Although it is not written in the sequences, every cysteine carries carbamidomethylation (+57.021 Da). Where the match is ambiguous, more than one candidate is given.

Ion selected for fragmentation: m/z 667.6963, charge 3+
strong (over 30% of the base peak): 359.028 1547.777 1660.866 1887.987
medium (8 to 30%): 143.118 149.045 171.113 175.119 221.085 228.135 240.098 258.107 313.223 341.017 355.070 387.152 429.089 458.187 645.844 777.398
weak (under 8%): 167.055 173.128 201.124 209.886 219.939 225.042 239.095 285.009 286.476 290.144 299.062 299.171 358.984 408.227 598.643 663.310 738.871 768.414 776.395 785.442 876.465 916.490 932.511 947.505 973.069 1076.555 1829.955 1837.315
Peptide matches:
- IGGIIAADNMLFPPPYRR | 99%
Elemental formula: C92H145N25O23S; Calculated mass: 2000.0666 Da; Precursor error: +0.2 ppm; Backbone bonds with an ion: 10 of 17; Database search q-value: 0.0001; Neutral mass: 2000.067 Da; Order not shown by the fragments: A7-D8, N9-L11, P13-R17
Assigned peaks: 1660.866 [y14]; 1887.987 [y17]; 1547.777 [y13]; 228.135 [b3]; 645.844 [y10(2+)]; 175.119 [y1]; 143.118 [a2]; 171.113 [b2]; 258.107 [int(AAD)]; 768.414 [y6-NH3]; 785.442 [y6]; 932.511 [y7]; 738.871 [y12(2+)]

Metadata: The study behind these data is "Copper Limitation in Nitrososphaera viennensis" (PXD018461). Biological source: Nitrososphaera viennensis EN76. Experimental condition: strain: EN76; material: cells; treatment: copper limitation (TETA chelator); time: 13 days; extract: TRIzol protein extract. Protease for the digest: trypsin. Acquisition instrument: Q Exactive Plus. These are deconvoluted peaks, so an ion of higher charge, the precursor included, can appear at its 1+ m/z.